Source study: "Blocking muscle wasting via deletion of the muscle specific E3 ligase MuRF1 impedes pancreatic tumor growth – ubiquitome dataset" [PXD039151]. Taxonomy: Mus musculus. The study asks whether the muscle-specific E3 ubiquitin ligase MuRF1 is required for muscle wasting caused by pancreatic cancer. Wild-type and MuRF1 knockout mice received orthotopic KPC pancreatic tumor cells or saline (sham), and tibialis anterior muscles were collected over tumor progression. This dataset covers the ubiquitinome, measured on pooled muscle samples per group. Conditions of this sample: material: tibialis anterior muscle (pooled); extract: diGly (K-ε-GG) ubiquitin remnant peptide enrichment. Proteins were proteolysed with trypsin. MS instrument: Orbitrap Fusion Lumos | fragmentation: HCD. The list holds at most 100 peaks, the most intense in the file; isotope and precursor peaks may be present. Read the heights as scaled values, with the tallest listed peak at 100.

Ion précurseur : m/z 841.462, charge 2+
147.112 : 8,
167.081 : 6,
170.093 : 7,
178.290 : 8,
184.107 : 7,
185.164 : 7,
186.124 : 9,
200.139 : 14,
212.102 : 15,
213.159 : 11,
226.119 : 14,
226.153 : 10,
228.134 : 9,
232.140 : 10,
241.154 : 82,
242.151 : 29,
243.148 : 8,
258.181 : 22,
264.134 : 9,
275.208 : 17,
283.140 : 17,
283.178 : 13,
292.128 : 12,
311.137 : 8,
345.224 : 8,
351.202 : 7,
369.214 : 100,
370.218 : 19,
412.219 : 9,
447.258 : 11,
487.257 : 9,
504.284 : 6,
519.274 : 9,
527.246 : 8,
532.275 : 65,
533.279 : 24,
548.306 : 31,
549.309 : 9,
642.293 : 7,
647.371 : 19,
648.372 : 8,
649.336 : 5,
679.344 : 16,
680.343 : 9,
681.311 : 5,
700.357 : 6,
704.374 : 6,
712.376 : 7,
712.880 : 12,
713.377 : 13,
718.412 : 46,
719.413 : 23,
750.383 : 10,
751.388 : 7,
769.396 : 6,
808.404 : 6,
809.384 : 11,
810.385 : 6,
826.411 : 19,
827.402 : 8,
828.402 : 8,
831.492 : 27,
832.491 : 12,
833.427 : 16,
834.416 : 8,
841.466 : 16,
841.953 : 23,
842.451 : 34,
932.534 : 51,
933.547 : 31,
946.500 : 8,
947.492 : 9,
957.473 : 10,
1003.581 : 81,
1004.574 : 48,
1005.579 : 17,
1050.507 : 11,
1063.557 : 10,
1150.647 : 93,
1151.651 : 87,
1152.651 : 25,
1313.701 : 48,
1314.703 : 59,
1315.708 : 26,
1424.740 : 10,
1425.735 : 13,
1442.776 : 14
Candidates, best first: {"[Formyl]-VIQYFATIAVTGDKK": "good, 85%"}
Modified residues: formylation on the N-terminus; Formula: C78H124N18O23; Calculated monoisotopic mass: 1680.9087 Da; Backbone bonds with an ion: 12 of 14; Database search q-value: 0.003; Order not shown by the fragments: V1-I2, G12-D13
Peak labels:
- 147.11: y1
- 213.16: a2
- 241.15: b2
- 242.15: internal-IQ
- 258.18: y2-NH3
- 264.13: internal-QY-CO
- 275.21: y2
- 292.13: internal-QY
- 311.14: internal-YF
- 351.20: b3-H2O
- 369.21: b3
- 370.22: b3 13C
- 447.26: y4
- 504.28: a4
- 532.28: b4
- 533.28: b4 13C
- 548.31: y5
- 549.31: y5 13C
- 647.37: y6
- 648.37: y6 13C
- 679.34: b5
- 680.34: b5 13C
- 712.38: y13-H2O^2
- 712.88: y13-NH3^2
- 713.38: y13-NH3^2 13C
- 718.41: y7
- 719.41: y7 13C
- 750.38: b6
- 751.39: b6 13C
- 831.49: y8
- 832.49: y8 13C
- 833.43: b7-H2O
- 841.47: p^2
- 932.53: y9
- 946.50: b8-H2O
- 947.49: b8-NH3
- 1003.58: y10
- 1150.65: y11
- 1151.65: y11 13C
- 1152.65: y11 13C2
- 1313.70: y12
- 1314.70: y12 13C
- 1315.71: y12 13C2
- 1424.74: y13-NH3
- 1425.74: y13-NH3 13C